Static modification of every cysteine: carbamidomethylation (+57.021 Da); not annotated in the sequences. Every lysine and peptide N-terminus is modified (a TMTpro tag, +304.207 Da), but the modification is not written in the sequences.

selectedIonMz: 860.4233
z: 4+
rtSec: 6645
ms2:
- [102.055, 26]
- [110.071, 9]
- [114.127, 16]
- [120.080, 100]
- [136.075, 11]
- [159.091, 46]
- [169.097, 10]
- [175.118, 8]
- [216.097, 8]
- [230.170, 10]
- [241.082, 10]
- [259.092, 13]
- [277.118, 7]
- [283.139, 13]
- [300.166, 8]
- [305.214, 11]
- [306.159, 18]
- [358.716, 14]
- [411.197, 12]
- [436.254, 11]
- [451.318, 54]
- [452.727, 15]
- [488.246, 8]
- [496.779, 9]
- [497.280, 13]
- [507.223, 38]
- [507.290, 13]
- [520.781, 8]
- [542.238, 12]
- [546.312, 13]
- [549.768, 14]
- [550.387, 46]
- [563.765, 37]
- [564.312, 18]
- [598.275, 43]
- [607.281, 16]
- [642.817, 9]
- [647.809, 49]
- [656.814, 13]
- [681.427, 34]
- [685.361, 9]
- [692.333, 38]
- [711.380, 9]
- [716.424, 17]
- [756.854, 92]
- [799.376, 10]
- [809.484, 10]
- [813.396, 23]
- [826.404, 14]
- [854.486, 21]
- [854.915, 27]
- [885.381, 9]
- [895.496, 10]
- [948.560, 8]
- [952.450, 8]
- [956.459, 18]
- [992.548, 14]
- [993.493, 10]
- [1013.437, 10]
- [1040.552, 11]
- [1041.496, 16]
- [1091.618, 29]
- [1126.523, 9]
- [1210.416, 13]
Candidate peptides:
1. AY[+79.9663]HEQLSVAEITNACFEPANQMVK | 99%
Molecular formula: C135[13C]14H235N34[15N]4O48PS2
Theoretical neutral mass: 3437.6646 Da
Precursor mass error: -0.1 ppm
Bond coverage: 14 of 23
Neutral mass: 3437.664 Da
Residues the ladder does not order: A1-E4, T12-A14, C15-E17, P18-N20
Marked peaks: 120.08 = imm(F), 756.85 = b_10++, 451.32 = y_1+, 647.81 = b_8-H2O++, 550.39 = y_2+, 598.28 = b_7-H2O++, 507.22 = b_5++, 692.33 = b_9++, 563.77 = b_6++, 681.43 = y_3+, 1091.62 = y_7+, 854.92 = b_12-H2O++, 102.06 = imm(E), 813.40 = b_11++, 956.46 = b_14++, 607.28 = b_7++, 656.81 = b_8++, 283.14 = PAN internal, 546.31 = y_7++, 542.24 = PANQM internal, 411.20 = PANQ internal, 136.08 = imm(Y), 305.21 = cleaved tag, 1013.44 = b_5+, 809.48 = y_4+, 169.10 = PA internal, 1126.52 = b_6+, 110.07 = imm(H), 885.38 = b_4+, 216.10 = TN internal, 277.12 = FE internal

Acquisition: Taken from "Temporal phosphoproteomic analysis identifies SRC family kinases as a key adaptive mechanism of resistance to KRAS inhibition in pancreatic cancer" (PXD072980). The sample analysed here came from Homo sapiens. Tryptic peptides TMT-labelled and pooled; phosphotyrosine immunoprecipitation (4G10, PT66) then Fe-NTA cleanup; C18 capillary nanoLC, DDA on Orbitrap Exploris 480; crude total peptides run on Q Exactive Plus for channel normalisation. Proteolysis: trypsin. Instrument: Orbitrap Exploris 480; fragmentation: HCD.